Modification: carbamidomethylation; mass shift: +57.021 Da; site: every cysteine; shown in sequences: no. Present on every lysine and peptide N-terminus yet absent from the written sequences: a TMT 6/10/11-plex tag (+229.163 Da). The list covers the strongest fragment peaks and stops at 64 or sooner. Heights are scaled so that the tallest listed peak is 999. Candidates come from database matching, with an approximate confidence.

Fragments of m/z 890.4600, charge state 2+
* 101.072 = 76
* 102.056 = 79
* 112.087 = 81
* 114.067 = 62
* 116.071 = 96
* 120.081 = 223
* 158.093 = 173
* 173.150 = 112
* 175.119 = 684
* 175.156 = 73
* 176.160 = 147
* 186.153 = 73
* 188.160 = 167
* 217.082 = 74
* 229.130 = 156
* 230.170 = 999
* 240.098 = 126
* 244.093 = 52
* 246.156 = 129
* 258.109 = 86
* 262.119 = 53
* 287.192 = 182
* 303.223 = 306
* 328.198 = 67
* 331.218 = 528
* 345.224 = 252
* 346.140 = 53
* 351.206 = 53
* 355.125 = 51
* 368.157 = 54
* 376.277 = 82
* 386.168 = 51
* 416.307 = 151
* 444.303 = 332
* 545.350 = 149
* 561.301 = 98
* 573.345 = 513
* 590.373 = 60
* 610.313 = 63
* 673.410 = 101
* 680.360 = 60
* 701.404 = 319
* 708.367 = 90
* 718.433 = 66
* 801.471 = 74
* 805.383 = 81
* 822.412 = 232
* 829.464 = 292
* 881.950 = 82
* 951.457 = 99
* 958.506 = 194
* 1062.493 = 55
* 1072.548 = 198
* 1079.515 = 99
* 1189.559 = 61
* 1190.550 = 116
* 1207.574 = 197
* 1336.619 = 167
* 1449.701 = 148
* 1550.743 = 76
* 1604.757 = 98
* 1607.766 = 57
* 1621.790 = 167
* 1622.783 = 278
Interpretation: TLEQQENFSEVAR
Estimated confidence: firm, 99%
Other contenders: none
Modified residues: only the fixed ones; Calculated mass: 1778.9002 Da; Mass error: +3.0 ppm; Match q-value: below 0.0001; Protein: Ankyrin-2 (Ank2, Q8C8R3); Species: Mus musculus; Residues the ladder does not order: S9-E10
Peaks accounted for: 101.072 = imm. Q; 102.056 = imm. E; 112.087 = imm. R-NH3; 120.081 = imm. F; 158.093 = y_1-NH3; 175.119 = y_1; 217.082 = internal SE; 229.130 = y_2-NH3; 230.170 = tag ion; 240.098 = internal EQ-H2O; 244.093 = internal EN; 246.156 = y_2; 258.109 = internal EQ; 262.119 = internal NF; 303.223 = a_1; 328.198 = y_3-NH3; 331.218 = b_1; 345.224 = y_3; 368.157 = internal EQQ-H2O; 386.168 = internal EQQ; 416.307 = a_2; 444.303 = b_2; 545.350 = a_3; 561.301 = y_5; 573.345 = b_3; 673.410 = a_4; 701.404 = b_4; 708.367 = y_6; 801.471 = a_5; 805.383 = y_7-NH3; 822.412 = y_7; 829.464 = b_5; 881.950 = prec-NH3++; 951.457 = y_8; 958.506 = b_6; 1062.493 = y_9-NH3; 1072.548 = b_7; 1079.515 = y_9; 1189.559 = y_10-H2O; 1190.550 = y_10-NH3; 1207.574 = y_10; 1336.619 = y_11; 1449.701 = y_12

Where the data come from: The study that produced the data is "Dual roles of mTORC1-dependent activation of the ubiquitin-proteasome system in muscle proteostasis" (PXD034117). Sample species: Mus musculus. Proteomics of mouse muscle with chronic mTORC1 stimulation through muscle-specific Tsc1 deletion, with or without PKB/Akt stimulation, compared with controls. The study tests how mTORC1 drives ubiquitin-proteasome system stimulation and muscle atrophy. Conditions of this sample: material: skeletal muscle. The peptides result from digestion with trypsin. For these measurements the instrument was Q Exactive HF.